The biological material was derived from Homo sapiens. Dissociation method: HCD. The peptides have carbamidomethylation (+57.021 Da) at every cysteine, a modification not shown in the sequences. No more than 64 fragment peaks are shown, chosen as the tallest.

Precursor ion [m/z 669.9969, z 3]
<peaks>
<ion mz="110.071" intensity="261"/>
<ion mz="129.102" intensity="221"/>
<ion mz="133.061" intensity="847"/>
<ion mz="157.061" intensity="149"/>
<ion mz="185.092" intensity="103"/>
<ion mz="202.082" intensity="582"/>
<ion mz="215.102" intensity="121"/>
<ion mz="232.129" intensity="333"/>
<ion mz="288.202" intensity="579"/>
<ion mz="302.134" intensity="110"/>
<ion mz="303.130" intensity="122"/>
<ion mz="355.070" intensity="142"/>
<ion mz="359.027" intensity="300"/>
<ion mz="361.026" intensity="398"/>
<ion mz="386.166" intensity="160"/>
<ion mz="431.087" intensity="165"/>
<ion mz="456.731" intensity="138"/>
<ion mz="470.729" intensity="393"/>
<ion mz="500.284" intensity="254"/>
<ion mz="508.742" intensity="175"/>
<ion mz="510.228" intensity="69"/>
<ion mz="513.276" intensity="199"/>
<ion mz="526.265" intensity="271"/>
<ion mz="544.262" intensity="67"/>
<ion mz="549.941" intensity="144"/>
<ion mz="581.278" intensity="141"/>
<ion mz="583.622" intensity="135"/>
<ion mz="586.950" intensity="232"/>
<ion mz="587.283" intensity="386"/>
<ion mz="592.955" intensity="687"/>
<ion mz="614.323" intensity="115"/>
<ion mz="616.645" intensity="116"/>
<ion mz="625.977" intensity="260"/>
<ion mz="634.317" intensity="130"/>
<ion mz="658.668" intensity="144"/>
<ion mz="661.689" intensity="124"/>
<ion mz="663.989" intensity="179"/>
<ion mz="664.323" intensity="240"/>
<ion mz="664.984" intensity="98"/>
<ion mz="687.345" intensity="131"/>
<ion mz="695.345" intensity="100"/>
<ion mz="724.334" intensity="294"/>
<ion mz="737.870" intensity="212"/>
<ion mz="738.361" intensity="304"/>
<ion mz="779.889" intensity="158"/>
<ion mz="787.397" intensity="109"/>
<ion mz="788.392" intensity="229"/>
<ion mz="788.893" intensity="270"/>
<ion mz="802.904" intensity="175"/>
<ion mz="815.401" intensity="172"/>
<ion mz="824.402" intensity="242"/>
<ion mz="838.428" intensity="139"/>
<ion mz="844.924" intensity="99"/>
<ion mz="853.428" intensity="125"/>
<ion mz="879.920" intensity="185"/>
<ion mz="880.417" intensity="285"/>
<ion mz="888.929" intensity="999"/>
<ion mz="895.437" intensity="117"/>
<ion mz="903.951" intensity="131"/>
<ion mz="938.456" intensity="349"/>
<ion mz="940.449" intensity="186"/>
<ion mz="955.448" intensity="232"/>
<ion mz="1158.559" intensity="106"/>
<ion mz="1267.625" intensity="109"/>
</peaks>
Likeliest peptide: SNTTSKPSHLVDAHTAEVN
Match confidence: confident, 99%
Chemical formula: C83H134N26O32 | Theoretical neutral mass: 2006.9657 Da | Explained intensity: 52% | Bonds covered: 12 of 18 | From protein: Histone-binding protein RBBP7 (RBBP7, Q16576) | Position in protein: 258-276 | Organism: Homo sapiens | Order not shown by the fragments: S1-N2, S5-K6, P7-H9, V11-D12, A13-H14
Marked peaks: 888.929 (b17++) | 133.061 (y1+) | 202.082 (b2+) | 470.729 (b9++) | 938.456 (b18++) | 232.129 (y2+) | 738.361 (b14++) | 880.417 (b17-NH3++) | 788.893 (b15++) | 110.071 (imm. H) | 824.402 (b16++) | 664.323 (prec-NH3+++) | 955.448 (y9+) | 940.449 (b9+) | 879.920 (b17-H2O++) | 663.989 (prec-H2O+++) | 802.904 (y15++) | 815.401 (b16-H2O++) | 386.166 (b4-H2O+) | 779.889 (b15-H2O++) | 903.951 (y17++) | 634.317 (b12++) | 853.428 (y16++) | 303.130 (b3+) | 215.102 (y2-NH3+) | 895.437 (y17-NH3++) | 302.134 (internal-TAE) | 1267.625 (b12+) | 185.092 (internal-PS) | 695.345 (y13++)